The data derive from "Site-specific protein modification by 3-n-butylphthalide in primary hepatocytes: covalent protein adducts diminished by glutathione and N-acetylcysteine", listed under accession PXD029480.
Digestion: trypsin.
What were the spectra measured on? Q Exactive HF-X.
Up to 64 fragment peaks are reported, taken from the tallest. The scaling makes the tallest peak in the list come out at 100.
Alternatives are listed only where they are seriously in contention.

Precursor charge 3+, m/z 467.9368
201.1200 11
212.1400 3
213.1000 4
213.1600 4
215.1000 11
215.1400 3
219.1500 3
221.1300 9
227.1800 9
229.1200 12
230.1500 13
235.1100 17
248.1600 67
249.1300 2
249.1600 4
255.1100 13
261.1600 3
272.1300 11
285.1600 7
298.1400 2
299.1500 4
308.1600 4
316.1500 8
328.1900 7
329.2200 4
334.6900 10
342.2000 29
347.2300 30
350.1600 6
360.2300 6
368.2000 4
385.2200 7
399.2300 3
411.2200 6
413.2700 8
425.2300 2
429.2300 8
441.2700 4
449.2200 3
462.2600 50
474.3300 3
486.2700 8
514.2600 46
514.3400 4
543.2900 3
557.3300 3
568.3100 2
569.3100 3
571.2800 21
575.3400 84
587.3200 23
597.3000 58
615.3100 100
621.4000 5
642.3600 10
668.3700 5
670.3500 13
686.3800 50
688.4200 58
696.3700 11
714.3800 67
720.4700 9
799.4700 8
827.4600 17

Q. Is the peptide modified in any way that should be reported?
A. No, none to report.

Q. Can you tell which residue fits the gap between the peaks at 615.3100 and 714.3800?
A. The residue matching the gap of 99.0700 is valine (V), residue mass 99.0684.

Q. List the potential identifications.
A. DRLETVILDVTK (prob. 0.99)

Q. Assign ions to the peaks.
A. int. VI 213.1600, int. LD 229.1200, y2-H2O 230.1500, y2 248.1600, b2-NH3 255.1100, b2 272.1300, int. DVT-H2O 298.1400, b5-H2O^2+ 299.1500, b5^2+ 308.1600, int. DVT 316.1500, y3-H2O 329.2200, int. ILD 342.2000, y3 347.2300, b3-NH3 368.2000, b3 385.2200, int. VILD 441.2700, y4 462.2600, a4 486.2700, b4 514.2600, y5-H2O 557.3300, b10-NH3^2+ 569.3100, y5 575.3400, b5-H2O 597.3000, b5 615.3100, a6 686.3800, y6 688.4200, b6-H2O 696.3700, b6 714.3800, a7 799.4700, b7 827.4600

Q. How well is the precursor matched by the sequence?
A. Using the theoretical m/z of 467.9364, one obtains an error of +0.8 ppm.